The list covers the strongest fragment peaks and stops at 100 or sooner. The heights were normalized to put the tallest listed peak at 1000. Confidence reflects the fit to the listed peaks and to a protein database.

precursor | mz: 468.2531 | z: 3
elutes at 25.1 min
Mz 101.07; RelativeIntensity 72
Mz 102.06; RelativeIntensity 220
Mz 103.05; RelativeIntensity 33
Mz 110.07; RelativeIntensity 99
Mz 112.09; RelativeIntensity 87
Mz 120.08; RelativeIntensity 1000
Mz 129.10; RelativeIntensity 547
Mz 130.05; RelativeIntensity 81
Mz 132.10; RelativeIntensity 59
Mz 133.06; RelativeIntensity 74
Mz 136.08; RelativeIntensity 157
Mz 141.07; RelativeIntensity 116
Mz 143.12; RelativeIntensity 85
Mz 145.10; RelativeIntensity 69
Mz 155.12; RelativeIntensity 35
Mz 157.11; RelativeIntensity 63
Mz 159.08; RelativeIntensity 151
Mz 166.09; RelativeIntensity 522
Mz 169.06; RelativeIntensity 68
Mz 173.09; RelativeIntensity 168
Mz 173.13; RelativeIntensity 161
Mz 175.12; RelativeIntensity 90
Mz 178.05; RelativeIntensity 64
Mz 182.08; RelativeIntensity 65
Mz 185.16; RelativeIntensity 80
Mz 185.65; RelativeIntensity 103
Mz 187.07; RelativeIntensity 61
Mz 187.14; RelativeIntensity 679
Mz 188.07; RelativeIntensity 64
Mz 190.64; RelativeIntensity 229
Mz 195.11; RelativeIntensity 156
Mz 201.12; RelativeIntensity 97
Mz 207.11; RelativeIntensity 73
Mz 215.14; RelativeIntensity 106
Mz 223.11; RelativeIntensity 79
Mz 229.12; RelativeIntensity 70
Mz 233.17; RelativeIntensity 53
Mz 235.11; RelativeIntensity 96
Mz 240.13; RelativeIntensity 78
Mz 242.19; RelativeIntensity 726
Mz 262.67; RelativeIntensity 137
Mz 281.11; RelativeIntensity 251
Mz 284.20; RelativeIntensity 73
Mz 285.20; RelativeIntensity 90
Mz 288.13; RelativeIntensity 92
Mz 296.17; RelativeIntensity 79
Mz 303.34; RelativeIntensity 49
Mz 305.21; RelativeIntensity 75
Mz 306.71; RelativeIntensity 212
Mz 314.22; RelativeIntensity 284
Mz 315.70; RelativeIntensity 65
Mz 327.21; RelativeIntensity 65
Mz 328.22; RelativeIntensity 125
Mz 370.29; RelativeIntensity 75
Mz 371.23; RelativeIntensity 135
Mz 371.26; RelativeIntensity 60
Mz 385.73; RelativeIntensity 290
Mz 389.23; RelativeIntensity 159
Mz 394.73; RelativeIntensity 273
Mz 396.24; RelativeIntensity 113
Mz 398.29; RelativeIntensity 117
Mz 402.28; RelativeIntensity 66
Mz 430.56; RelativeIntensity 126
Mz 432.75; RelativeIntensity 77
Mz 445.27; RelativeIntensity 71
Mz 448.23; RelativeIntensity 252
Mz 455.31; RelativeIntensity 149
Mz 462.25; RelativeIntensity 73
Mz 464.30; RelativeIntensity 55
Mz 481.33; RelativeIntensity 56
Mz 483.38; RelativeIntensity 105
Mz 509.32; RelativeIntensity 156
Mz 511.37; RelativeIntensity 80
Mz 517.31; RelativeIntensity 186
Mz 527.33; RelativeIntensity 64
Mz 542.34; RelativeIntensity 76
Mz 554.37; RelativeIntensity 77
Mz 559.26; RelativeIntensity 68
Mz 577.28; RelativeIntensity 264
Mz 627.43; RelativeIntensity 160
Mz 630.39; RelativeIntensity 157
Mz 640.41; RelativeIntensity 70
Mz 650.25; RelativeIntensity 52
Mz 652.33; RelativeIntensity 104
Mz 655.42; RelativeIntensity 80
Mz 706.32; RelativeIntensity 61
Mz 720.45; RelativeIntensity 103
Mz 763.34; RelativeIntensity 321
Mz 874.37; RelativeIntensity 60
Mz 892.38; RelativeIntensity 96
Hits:
- RKLLEGEEC[Carbamidomethyl]RL (confidence 0.90)
Formula: C58H103N19O19S; Error: -1.7 ppm; Explained intensity: 18%; Bonds covered: 8 of 10; Precursor neutral mass: 1401.737 Da
Labelled peaks: imm(E) 102.06; imm(R-17) 112.09; y1 132.10; b3-18^2+ 190.64; b2 285.20; a3 370.29; b3 398.29; y3 448.23; p-18^3+ 462.25; a4 483.38; b4 511.37; y4-18 559.26; y4 577.28; b5 640.41; y5 706.32; y6 763.34; y7-18 874.37; y7 892.38

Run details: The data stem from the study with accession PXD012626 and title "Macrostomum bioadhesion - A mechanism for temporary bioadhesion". Sample organism: Macrostomum lignano. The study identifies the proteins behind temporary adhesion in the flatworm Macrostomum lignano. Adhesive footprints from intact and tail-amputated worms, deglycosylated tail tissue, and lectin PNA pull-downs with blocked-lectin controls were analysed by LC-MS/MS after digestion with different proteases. Conditions of this sample: strain: DV1; material: adhesive footprints. Digestion: chymotrypsin. These are HCD spectra acquired on Q Exactive.